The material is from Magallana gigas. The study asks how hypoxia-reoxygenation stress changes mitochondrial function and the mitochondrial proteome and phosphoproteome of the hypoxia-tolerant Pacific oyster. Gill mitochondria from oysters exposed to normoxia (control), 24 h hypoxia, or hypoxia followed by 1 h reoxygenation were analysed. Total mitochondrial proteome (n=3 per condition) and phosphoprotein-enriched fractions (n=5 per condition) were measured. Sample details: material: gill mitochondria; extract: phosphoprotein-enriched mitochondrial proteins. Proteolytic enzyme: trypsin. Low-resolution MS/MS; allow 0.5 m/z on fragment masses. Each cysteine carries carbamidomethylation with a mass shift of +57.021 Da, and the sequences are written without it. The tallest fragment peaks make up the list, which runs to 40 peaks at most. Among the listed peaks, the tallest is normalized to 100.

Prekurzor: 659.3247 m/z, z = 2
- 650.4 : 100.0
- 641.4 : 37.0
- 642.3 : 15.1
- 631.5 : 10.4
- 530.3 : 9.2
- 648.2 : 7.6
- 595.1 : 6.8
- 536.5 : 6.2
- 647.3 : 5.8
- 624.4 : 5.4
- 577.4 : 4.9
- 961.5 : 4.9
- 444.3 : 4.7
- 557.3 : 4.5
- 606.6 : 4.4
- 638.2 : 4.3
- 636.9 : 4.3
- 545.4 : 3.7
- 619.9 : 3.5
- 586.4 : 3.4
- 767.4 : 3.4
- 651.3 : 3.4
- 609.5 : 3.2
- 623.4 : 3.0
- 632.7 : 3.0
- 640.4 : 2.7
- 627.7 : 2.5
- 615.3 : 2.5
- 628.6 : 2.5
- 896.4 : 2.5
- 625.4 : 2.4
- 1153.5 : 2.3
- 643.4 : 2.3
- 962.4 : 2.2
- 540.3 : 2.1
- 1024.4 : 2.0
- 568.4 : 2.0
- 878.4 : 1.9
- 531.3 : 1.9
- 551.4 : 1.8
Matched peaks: 545.4 y9++; 650.4 p-H2O++; 878.4 b8-H2O+; 896.4 b8+; 961.5 y8+; 962.4 y8+ iso1; 1024.4 b9+; 1153.5 b10-H2O+
Potential peptides: {"EVQGHESEKFK": 0.99}
PTMs: none | Calculated mass: 1316.6361 Da | Bond coverage: 4 of 10 | Precursor neutral mass: 1316.635 Da